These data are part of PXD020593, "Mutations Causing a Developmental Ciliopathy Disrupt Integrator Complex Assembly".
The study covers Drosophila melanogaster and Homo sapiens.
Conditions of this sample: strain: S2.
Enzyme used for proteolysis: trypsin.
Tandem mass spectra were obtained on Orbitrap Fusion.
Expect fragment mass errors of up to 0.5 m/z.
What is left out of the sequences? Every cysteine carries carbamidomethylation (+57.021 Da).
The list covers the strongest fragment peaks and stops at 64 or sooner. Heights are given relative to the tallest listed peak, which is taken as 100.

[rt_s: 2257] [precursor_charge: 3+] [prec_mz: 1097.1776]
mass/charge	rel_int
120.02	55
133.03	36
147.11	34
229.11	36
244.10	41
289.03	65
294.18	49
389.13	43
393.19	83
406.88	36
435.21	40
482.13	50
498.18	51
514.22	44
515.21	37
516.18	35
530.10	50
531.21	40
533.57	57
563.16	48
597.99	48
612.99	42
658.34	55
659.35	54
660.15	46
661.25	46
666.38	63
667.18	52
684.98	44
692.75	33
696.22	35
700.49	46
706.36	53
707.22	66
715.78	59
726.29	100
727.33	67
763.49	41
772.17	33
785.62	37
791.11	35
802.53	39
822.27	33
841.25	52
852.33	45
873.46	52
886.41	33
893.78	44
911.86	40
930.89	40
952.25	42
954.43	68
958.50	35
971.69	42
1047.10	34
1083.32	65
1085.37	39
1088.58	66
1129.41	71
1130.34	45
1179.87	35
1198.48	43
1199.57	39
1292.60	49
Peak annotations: 147.11 -> y1, 294.18 -> y2, 393.19 -> y3, 563.16 -> y5, 726.29 -> y6, 841.25 -> y7, 954.43 -> y8, 1083.32 -> y9, 1198.48 -> y10, 930.89 -> y15++, 958.50 -> y24+++, 530.10 -> b5, 666.38 -> b12++, 715.78 -> b13++, 772.17 -> b14++, 852.33 -> b15++, 133.03 -> a1, 120.02 -> imm(F), 1199.57 -> y10 13C
Possible sequences: {"CAANLGCHM(+15.99)QATVLCQFLDEIDYGIVFK": 0.99}
Modifications: oxidation on M9 | Theoretical neutral mass: 3288.5076 Da | Error: +1.0 ppm | Share of listed intensity explained: 33% | Bonds covered: 15 of 27 | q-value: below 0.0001 | Protein match: Integrator complex subunit 8 (IntS8, A1ZAK1) | Position in protein: 896-923 | Taxon: Drosophila melanogaster | Measured neutral mass: 3288.511 Da | Order taken from the database: C1-N4, G6-T12, Q16-L18, G24-I25